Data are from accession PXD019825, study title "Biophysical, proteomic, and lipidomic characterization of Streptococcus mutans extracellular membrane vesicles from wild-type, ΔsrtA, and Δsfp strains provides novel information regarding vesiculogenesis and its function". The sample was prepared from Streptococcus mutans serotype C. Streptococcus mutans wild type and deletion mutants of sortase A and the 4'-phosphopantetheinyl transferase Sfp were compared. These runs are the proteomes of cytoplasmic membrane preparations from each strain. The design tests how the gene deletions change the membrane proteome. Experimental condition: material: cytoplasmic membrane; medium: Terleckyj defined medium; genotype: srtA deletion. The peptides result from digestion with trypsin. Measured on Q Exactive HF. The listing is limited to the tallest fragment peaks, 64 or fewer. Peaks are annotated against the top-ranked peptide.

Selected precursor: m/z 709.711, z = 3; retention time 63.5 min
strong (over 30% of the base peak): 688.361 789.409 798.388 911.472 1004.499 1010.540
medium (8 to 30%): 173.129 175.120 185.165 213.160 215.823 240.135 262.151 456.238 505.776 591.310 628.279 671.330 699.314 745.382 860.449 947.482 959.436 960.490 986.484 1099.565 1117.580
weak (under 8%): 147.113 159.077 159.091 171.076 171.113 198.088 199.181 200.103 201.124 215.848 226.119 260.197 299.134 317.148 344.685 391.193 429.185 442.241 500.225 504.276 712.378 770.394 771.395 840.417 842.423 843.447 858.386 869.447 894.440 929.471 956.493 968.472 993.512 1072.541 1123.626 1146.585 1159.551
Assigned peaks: {"internal-SA": 159.077, "internal-AV": 171.113, "internal-SI-CO": 173.129, "y1": 175.120, "internal-VL-CO": 185.165, "b2": 200.103, "internal-SI": 201.124, "internal-VL": 213.160, "y2": 262.151, "internal-GSAT": 317.148, "y6 2+": 344.685, "y3": 391.193, "internal-QYH": 429.185, "b8 2+": 456.238, "b4": 500.225, "y4": 504.276, "b9 2+": 505.776, "y5": 591.310, "b5": 628.279, "y6-NH3": 671.330, "y6": 688.361, "b6": 699.314, "a7": 770.394, "y7-H2O": 771.395, "y7": 789.409, "b7": 798.388, "y8": 860.449, "b8-NH3": 894.440, "b8": 911.472, "y9-H2O": 929.471, "y9": 947.482, "y10-H2O": 986.484, "b9-NH3": 993.512, "y10": 1004.499, "b9": 1010.540, "y11-H2O": 1099.565, "y11": 1117.580, "b10": 1123.626}
Candidate sequences:
1. AQYHQAVLVLGSATPSIESR (very strong, 99%)
Mods: none
Elemental formula: C93H151N27O30
Calculated monoisotopic mass: 2126.1120 Da
Share of listed intensity explained: 84%
Bonds covered: 17 of 19
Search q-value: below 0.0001
Organism: Streptococcus mutans
Observed mass: 2126.111 Da
Order not fixed by the main ion series: A1-Q2, Y3-H4